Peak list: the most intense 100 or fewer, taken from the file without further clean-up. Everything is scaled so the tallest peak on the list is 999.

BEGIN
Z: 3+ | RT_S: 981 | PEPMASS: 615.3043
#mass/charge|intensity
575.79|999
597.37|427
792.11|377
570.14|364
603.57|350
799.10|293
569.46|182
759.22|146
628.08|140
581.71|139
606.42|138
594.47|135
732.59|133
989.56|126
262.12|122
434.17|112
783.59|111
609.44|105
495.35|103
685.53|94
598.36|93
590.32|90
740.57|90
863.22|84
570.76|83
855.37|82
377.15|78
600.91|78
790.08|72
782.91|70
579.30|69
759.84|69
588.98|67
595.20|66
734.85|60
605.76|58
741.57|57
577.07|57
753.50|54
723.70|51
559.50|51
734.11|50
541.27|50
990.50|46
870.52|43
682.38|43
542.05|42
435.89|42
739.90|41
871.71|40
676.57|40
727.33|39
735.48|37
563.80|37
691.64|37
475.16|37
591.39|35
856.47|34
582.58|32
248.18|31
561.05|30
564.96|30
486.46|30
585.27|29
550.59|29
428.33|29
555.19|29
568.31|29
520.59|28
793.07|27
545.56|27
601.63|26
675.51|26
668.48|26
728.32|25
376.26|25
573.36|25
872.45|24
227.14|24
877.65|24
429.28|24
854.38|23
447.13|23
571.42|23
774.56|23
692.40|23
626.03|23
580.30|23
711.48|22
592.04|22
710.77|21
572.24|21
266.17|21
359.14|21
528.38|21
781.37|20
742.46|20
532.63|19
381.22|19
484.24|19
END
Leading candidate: TC(cam)NVDHKPSNTKVDKT - 99%
Bond coverage: 8 of 15
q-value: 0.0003
Protein's organism: Homo sapiens
Peptide ends: one end was not made by the enzyme
Residues the ladder does not order: D5-H6, P8-D14
Peaks accounted for:
mz,ion
248.18,y2
262.12,b2
376.26,b3
475.16,b4
495.35,y9 2+
575.79,b15 3+
581.71,y15 3+
590.32,y5 or b5
609.44,precursor-H2O 3+
628.08,y11 2+ or b11 2+
685.53,y12 2+
727.33,b6
732.59,b13-H2O 2+
792.11,y14 2+
799.10,b14 2+
855.37,b7
856.47,b7 isotope
863.22,b15 2+ or y15-H2O 2+
989.56,y9
990.50,y9 isotope

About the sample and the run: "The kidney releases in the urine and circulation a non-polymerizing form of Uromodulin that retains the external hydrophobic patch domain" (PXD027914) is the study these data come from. The sample was prepared from Homo sapiens. Sample conditions: method: Orbitrap Fusion Lumos, chymotrypsin digest, CID. Proteolysis was carried out with chymotrypsin. Fragment ions were generated by CID. Fragment masses are of low resolution, good to about 0.5 m/z.